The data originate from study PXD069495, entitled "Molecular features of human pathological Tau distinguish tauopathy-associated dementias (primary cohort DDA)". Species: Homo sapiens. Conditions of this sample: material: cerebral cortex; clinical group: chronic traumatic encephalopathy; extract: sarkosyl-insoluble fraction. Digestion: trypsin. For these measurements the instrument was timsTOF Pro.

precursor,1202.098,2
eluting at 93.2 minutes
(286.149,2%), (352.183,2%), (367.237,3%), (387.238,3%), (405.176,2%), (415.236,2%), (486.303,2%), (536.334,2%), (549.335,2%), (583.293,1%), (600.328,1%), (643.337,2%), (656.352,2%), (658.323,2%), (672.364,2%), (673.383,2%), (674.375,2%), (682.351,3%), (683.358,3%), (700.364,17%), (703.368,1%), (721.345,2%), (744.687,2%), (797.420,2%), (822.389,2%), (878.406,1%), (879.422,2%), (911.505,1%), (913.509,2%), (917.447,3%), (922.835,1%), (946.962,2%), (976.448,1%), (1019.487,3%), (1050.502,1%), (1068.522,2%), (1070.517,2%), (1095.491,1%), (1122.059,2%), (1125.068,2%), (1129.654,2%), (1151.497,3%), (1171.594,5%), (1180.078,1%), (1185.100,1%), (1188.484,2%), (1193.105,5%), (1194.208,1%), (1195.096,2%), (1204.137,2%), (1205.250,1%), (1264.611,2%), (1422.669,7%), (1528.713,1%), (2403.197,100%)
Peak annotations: 2403.197: precursor; 700.364: b(7); 1422.669: y(13); 1193.105: precursor-H2O++; 1151.497: y(10); 682.351: b(7)-H2O; 367.237: b(4); 1125.068: y(21)++; 1068.522: y(20)++; 797.420: b(8); 1264.611: y(11); 878.406: y(7); 583.293: y(4)
Suggested sequence: GPLVFGEPIAASLGTDGTHYWSK
Probability: 90%
Other contenders: none
Modified residues: none; Monoisotopic mass: 2402.1907 Da; Intensity explained: 65%; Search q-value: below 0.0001; From protein: Dihydropyrimidinase-related protein 1 (CRMP1, Q14194); Position in protein: 271-293; Organism: Homo sapiens; Measured neutral mass: 2402.181 Da